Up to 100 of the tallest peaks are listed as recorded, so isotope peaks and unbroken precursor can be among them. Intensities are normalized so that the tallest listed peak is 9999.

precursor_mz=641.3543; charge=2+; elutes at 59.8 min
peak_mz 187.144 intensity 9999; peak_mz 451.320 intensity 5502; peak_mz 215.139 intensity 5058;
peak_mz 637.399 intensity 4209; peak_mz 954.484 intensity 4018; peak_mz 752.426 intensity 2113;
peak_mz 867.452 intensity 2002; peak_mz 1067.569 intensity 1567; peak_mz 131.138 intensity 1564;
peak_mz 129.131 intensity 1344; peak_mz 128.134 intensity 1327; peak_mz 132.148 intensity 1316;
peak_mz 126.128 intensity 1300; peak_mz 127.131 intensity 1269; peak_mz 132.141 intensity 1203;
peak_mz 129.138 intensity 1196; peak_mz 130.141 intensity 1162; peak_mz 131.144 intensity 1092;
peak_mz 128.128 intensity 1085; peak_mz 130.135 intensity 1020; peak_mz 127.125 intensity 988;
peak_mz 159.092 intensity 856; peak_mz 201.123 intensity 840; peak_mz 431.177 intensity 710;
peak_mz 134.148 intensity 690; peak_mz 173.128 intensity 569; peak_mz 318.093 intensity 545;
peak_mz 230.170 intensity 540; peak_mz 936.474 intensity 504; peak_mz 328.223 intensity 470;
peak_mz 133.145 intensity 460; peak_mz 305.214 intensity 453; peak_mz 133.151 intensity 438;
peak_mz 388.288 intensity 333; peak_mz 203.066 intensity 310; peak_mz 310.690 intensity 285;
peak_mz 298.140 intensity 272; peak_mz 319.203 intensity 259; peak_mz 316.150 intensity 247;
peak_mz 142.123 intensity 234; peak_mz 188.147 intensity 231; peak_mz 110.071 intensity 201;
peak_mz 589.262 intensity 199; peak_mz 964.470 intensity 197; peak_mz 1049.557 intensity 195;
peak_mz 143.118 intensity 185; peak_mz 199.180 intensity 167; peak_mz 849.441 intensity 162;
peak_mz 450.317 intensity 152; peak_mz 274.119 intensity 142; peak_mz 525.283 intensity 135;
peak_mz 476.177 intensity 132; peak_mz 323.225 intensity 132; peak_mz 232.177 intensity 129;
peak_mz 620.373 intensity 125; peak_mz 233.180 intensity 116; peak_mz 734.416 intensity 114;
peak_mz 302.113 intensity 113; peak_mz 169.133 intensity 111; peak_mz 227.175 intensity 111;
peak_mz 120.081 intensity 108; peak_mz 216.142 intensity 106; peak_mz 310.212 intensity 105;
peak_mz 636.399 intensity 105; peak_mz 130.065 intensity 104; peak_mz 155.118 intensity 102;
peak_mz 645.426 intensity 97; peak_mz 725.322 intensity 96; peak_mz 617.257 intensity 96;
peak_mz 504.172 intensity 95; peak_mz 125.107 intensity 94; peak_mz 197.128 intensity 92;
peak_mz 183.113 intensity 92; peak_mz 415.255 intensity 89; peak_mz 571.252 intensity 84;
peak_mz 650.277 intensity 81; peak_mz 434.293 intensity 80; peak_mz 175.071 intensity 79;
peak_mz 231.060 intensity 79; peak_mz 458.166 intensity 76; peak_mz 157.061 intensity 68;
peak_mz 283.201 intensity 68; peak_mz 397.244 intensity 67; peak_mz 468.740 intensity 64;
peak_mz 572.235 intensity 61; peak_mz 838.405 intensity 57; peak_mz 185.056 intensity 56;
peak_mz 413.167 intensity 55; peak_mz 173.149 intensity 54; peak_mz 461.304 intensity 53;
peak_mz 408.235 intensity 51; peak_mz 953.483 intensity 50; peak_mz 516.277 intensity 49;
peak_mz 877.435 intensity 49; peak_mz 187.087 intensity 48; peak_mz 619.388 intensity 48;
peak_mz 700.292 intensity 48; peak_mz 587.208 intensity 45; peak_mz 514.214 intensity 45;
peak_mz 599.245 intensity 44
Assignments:
451.320: y1
637.399: y2
752.426: y3
867.452: y4
954.484: y5
1067.569: y6
215.139: b2
328.223: b3
415.255: b4
434.293: y1-NH3
619.388: y2-H2O
620.373: y2-NH3
734.416: y3-H2O
849.441: y4-H2O
936.474: y5-H2O
468.740: y5-H2O++
1049.557: y6-H2O
525.283: y6-H2O++
197.128: b2-H2O
310.212: b3-H2O
397.244: b4-H2O
187.144: a2
173.128: internal LS-CO
175.071: internal SD-CO
183.113: internal LS-H2O
185.056: internal SD-H2O
199.180: internal IL-CO
201.123: internal LS
203.066: internal SD
227.175: internal IL
231.060: internal DD
274.119: internal DW-CO
298.140: internal LSD-H2O
302.113: internal DW
316.150: internal LSD
318.093: internal SDD
431.177: internal LSDD
504.172: internal SDDW
159.092: immonium W
305.214: whole tag
126.128: reporter ion
127.125: reporter ion
127.131: reporter ion
128.128: reporter ion
128.134: reporter ion
129.131: reporter ion
129.138: reporter ion
130.135: reporter ion
130.141: reporter ion
131.138: reporter ion
131.144: reporter ion
132.141: reporter ion
132.148: reporter ion
133.145: reporter ion
133.151: reporter ion
134.148: reporter ion
188.147: a2 13C
216.142: b2 13C
Call: TILSDDWK[+304.2071]
Confidence in the match: 99%
Alternative assignments: none
Modified residues: a TMTpro tag on K8
Explained intensity: 92%
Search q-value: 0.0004
Precursor neutral mass: 1280.694 Da
Order not shown by the fragments: T1-I2

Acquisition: The sample material stems from Rattus norvegicus. Recorded for this sample: material: hippocampus; time: young adult (8 weeks old at start); tmt mix: ethanol gavage and water gavage rats; fraction: 18. Proteins were subjected to digestion with trypsin. Acquisition was done on Q Exactive HF.